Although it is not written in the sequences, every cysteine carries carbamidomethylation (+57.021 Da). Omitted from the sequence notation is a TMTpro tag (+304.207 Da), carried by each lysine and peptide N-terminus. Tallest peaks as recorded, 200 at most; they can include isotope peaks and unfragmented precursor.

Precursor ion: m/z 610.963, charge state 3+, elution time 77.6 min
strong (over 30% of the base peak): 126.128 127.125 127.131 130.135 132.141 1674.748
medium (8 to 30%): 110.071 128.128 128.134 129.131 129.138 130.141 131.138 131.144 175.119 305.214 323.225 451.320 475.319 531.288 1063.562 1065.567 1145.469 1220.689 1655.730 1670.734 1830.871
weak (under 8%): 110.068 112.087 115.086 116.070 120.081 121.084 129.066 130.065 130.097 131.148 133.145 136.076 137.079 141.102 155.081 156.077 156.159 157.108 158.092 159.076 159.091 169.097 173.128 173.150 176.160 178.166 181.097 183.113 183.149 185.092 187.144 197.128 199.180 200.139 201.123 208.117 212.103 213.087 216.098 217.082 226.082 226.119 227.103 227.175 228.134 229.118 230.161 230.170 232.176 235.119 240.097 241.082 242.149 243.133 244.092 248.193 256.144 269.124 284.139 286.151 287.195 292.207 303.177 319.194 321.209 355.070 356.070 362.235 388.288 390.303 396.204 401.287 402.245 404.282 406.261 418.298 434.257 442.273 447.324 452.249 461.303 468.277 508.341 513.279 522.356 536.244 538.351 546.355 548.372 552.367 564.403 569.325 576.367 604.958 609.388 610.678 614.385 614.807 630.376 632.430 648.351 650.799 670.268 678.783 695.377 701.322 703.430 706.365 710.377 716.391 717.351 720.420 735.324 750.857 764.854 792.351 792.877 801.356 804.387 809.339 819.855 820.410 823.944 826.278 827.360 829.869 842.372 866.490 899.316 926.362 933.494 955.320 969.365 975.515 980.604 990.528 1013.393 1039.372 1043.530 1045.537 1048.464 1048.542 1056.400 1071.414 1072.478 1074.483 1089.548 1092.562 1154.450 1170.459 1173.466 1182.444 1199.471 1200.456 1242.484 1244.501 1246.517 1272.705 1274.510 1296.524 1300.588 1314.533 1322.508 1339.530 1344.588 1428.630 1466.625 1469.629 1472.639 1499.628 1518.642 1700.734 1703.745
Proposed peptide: not identified

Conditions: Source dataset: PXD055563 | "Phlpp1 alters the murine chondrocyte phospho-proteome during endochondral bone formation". Species: Mus musculus. The sample was digested using trypsin. Tandem mass spectra were obtained on Orbitrap Fusion Lumos.